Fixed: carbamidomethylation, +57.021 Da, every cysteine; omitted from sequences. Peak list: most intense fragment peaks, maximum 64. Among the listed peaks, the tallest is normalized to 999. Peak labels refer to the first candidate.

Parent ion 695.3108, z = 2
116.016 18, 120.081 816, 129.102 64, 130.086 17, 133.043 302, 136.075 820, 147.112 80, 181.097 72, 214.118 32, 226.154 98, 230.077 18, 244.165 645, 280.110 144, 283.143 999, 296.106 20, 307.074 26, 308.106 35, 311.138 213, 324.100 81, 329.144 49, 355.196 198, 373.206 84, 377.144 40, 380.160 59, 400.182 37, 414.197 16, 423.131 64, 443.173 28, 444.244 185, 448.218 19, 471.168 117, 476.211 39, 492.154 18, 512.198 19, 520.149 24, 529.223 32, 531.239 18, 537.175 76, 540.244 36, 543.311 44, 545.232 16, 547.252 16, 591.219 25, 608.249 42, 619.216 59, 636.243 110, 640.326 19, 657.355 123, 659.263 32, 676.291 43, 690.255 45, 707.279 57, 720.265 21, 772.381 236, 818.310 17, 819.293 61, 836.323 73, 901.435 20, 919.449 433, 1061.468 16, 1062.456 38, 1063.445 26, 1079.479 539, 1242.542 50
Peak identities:
120.081  Imm-F
129.102  y1-H2O
130.086  y1-NH3
133.043  Imm-C(cam)
136.075  Imm-Y
147.112  y1
214.118  int(NV)
226.154  y2-H2O
230.077  int(DN)
244.165  y2
280.110  int(CF-CO)
283.143  a2
296.106  int(YC-CO)
308.106  int(CF)
311.138  b2
324.100  int(YC)
329.144  int(DNV)
355.196  y3-H2O
373.206  y3
377.144  int(FDN)
400.182  int(DNVA)
414.197  int(NVAE)
423.131  int(CFD)
443.173  a3
444.244  y4
471.168  b3
476.211  int(FDNV)
531.239  y9-H2O++
537.175  int(CFDN)
540.244  y9++
543.311  y5
640.326  y6-NH3
657.355  y6
772.381  y7
901.435  y8-H2O
919.449  y8
1061.468  y9-H2O
1062.456  y9-NH3
1079.479  y9
1242.542  y10
Shortlist:
* FYCFDNVAEPK: 0.99
PTMs: only the fixed ones; Cleavages seen: 10 of 10; Source protein: heme oxygenase (biliverdin-producing) (LOC116298139, A0A6P8I4I4)

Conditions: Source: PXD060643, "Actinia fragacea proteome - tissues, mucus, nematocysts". Sample origin: Actinia fragacea. Experimental condition: material: nematocysts; extract: SDT buffer protein extract, trypsin digest. Proteolysis: trypsin. The spectra were recorded on Q Exactive HF.